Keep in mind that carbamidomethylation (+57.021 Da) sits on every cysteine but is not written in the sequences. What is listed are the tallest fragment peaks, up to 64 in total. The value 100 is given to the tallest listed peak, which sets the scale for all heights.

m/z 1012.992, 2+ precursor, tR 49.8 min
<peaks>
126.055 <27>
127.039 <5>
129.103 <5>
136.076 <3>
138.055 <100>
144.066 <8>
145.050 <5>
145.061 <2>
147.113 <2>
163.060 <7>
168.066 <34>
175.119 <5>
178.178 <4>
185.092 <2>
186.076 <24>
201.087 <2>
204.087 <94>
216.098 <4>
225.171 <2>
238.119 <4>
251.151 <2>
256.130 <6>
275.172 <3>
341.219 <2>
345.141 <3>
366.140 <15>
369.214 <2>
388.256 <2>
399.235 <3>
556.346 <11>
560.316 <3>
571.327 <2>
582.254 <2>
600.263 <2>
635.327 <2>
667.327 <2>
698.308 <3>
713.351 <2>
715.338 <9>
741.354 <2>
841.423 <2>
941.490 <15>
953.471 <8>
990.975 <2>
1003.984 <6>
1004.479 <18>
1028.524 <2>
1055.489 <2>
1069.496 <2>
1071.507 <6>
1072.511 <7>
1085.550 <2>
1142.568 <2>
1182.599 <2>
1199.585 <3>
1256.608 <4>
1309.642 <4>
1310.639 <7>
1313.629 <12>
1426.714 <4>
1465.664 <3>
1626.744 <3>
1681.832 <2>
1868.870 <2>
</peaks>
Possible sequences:
- RIEGSGDQ[Deamidated]IDTYELSGGAR 0.30
- RIEGSGDQIDTYELSGGAR selected as M+1 0.20
Either deamidation, or the instrument picked a heavier isotope.
Observed mass: 2023.969 Da
Peak annotations (first sequence): 175.119: y1, 560.316: y6, 953.471: y9, 1310.639: y12, 1626.744: y16, 1868.870: y18, 399.235: b3, 715.338: b7, 1072.511: b10, 1465.664: b13, 698.308: b7-NH3, 1055.489: b10-NH3, 1003.984: parent-H2O++, 1004.479: parent-NH3++, 136.076: imm(Y)

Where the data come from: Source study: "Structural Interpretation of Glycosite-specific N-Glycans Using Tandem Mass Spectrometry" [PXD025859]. Recorded for this sample: organism: Mus musculus; material: brain; treatment: sialidase. Enzyme: trypsin. The instrument was Orbitrap Fusion Lumos, and the fragmentation method was HCD.